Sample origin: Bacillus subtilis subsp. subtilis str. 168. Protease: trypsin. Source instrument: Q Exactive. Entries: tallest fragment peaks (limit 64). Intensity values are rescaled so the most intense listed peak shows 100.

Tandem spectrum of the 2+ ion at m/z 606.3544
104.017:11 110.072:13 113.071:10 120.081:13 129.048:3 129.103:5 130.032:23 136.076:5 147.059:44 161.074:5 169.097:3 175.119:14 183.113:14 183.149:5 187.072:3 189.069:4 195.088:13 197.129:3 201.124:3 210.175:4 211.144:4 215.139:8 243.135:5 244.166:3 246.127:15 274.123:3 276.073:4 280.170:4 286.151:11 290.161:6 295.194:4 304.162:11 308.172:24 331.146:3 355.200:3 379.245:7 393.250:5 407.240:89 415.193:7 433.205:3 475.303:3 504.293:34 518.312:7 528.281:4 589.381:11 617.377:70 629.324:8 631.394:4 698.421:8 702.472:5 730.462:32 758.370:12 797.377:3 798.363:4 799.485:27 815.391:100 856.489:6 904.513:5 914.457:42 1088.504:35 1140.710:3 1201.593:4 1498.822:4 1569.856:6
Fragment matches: 175.119 -> y1, 698.421 -> y6, 856.489 -> y8, 243.135 -> b2, 215.139 -> a2
First choice: ELLSAPLDVVR, 0.90
Modifications: none
Molecular formula: C54H94N14O17
Protein: Putative monooxygenase YcnE (ycnE, P94425)
Location: 80-90
Organism: Bacillus subtilis
Precursor neutral mass: 1210.694 Da